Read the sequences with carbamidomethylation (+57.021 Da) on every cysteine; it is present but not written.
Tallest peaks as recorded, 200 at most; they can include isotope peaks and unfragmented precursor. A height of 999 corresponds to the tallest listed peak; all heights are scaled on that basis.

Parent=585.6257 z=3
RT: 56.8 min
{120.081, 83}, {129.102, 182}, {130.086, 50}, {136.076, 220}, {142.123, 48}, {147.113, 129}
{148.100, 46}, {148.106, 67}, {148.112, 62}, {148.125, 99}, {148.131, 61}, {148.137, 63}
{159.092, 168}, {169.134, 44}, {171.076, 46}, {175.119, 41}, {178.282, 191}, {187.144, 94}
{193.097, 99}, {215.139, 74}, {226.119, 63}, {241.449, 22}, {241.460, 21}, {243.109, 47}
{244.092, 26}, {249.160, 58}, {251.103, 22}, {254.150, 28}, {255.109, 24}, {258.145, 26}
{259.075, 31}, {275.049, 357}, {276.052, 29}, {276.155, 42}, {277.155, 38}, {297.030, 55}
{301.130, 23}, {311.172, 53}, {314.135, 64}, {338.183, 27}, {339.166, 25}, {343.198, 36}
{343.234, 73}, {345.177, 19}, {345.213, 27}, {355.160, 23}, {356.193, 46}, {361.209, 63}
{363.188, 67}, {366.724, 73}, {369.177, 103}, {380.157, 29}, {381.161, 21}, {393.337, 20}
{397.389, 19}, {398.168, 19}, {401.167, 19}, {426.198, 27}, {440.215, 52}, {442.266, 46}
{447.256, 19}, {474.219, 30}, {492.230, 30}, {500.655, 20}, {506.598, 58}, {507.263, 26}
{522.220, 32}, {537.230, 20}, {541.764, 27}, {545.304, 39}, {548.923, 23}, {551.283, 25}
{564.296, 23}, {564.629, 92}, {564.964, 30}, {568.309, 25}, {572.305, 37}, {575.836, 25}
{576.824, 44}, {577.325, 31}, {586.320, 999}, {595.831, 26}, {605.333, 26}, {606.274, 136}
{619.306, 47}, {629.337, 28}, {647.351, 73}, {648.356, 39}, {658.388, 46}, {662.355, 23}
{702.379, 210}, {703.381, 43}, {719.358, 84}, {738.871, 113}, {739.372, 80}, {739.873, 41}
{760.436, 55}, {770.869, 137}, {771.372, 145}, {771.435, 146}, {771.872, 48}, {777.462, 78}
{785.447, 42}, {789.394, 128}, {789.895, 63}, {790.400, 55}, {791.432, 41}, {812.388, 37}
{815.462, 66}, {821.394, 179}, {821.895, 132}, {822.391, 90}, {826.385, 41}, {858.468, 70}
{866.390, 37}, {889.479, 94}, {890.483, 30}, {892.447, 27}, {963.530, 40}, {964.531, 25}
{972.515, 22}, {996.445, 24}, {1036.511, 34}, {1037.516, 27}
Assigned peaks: y1-H2O (129.10), y13²⁺ (821.39), y12²⁺ 13C (771.37), y12²⁺ (770.87), y5 (606.27), y13²⁺ 13C (821.90), y1 (147.11), y13-CH4SO²⁺ (789.39), y12-CH4SO²⁺ (738.87), a2 (187.14), b7 (889.48), y13²⁺ 13C2 (822.39), y6 (719.36), imm. F (120.08), y12-CH4SO²⁺ 13C (739.37), b2 (215.14), b5 (647.35), y3 (363.19), y13-CH4SO²⁺ 13C (789.90), b6 (760.44), y13-CH4SO²⁺ 13C2 (790.40), y1-NH3 (130.09), y12²⁺ 13C2 (771.87), y2 (276.16), y12-CH4SO²⁺ 13C2 (739.87), b5 13C (648.36), y13-H2O²⁺ (812.39), y7 (866.39), b8 (1036.51), y4 (492.23), b7 13C (890.48), y4-H2O (474.22), b5-H2O (629.34), b8 13C (1037.52), y2-H2O (258.15), precursor-CH4SO³⁺ (564.30), b8-CH4SO (972.52), y3-H2O (345.18)
ID: LTFREIEM(ox)INESEK - almost certain, 99%
PTMs: oxidation on M8
Calculated monoisotopic mass: 1753.8557 Da
Bonds covered: 11 of 13
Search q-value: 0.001
From protein: Phosphatidylinositol 3-kinase catalytic subunit type 3 (PIK3C3, Q8NEB9)
Residues: 196-209
Protein's organism: Homo sapiens
Residues whose order the peaks leave open: F3-E5

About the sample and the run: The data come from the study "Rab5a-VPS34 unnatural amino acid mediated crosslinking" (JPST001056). The sample was sourced from Homo sapiens. Conditions of this sample: material: SDS-PAGE gel band of crosslinked product (~126 kDa); treatment: crosslinking with Rab5a(Q79L)-GTP carrying BrCO6K at position 84; crosslinking partner: VPS34 alone. Peptides were generated by digestion with trypsin. The experiment used Orbitrap Fusion Lumos as its mass spectrometer.